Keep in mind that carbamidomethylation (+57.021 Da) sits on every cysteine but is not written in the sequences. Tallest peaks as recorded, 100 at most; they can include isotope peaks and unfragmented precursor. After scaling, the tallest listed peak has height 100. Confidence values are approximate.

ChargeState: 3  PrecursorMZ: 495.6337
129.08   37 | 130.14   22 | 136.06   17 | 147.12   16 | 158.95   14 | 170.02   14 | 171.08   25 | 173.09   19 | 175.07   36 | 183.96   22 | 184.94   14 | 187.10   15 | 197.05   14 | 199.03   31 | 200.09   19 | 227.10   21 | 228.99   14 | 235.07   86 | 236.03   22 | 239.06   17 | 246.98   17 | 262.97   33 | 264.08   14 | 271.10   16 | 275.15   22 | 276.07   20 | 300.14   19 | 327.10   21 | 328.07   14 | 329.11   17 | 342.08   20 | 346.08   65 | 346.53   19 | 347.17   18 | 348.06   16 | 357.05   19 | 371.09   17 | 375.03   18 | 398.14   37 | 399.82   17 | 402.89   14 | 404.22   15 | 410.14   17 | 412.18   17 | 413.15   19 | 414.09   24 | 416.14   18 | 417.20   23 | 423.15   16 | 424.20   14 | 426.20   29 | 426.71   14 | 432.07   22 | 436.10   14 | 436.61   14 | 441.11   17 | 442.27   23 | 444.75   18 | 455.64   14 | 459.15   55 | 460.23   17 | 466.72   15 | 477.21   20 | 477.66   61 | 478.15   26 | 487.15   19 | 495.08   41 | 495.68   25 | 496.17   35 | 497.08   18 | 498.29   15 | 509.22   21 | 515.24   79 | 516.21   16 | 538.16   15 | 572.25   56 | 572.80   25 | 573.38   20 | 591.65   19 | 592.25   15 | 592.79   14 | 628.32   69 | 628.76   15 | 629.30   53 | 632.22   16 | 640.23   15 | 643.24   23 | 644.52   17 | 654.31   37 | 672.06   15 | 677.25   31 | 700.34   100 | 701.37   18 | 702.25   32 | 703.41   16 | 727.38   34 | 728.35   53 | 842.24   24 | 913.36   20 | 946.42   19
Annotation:
- 147.12: y1 +K
- 275.15: y3 +GA
- 346.08: y4 +A
- 459.15: y5 +I
- 572.25: y6 +L
- 643.24: y7 +A
- 700.34: y8 +G
- 416.14: y9²⁺ +M
- 946.42: y10 +D
- 426.20: b4
- 654.31: b6 +LD
- 913.36: b9 +MGA
- 129.08: y1-H2O
- 329.11: y4-NH3
- 460.23: y5+i
- 701.37: y8+i
Possible identities:
1) KLIALDMGALIAGAK (near certain, 99%)
Modified residues: none | Formula: C67H121N17O18S | Theoretical neutral mass: 1483.8796 Da | Precursor mass error: -0.2 ppm | Matched intensity: 22% | Bond coverage: 10 of 14 | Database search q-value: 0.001 | Precursor neutral mass: 1483.879 Da

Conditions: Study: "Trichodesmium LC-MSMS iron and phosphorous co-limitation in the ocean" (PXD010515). The sample was obtained from Trichodesmium erythraeum IMS101. Digested with trypsin. Data acquired on Orbitrap Fusion. MS2 resolution: low (0.5 m/z tolerance).